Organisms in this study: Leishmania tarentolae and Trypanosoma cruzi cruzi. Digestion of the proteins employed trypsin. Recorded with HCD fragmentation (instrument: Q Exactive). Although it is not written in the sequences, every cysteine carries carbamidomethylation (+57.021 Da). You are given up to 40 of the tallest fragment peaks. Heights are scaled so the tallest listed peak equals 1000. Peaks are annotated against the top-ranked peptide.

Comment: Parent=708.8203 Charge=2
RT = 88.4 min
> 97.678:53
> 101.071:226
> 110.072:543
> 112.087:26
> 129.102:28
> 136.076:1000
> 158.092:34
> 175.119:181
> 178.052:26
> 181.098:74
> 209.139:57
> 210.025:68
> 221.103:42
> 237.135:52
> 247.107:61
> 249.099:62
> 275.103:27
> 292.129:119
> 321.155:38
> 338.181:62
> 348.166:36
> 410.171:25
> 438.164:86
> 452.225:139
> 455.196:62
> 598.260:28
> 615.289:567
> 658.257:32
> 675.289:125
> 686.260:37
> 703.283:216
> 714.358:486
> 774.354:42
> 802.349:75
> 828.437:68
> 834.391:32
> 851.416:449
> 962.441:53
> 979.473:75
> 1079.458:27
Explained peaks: 101.07 is Q immonium | 110.07 is H immonium | 112.09 is R-NH3 immonium | 136.08 is Y immonium | 158.09 is y1-NH3 | 175.12 is y1 | 209.14 is internal HV-CO | 237.14 is internal HV | 247.11 is a2 | 275.10 is b2 | 292.13 is internal YQ | 321.16 is y2-NH3 | 338.18 is y2 | 410.17 is a3 | 438.16 is b3 | 452.23 is y3 | 598.26 is y4-NH3 | 615.29 is y4 | 675.29 is a5 | 686.26 is b5-NH3 | 703.28 is b5 | 714.36 is y5 | 774.35 is a6 | 802.35 is b6 | 834.39 is y6-NH3 | 851.42 is y6 | 962.44 is y7-NH3 | 979.47 is y7 | 1079.46 is b8
Best hit: [Gln->pyro-Glu]-QYYQHVYNYR
Posterior probability: 0.99
Chemical formula: C67H85N17O18 | Error: +0.1 ppm | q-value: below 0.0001 | Source protein: Rhodanese domain-containing protein (LtaPh_3035700, A0A640KTV9) | Residues the ladder does not order: Q1-Y2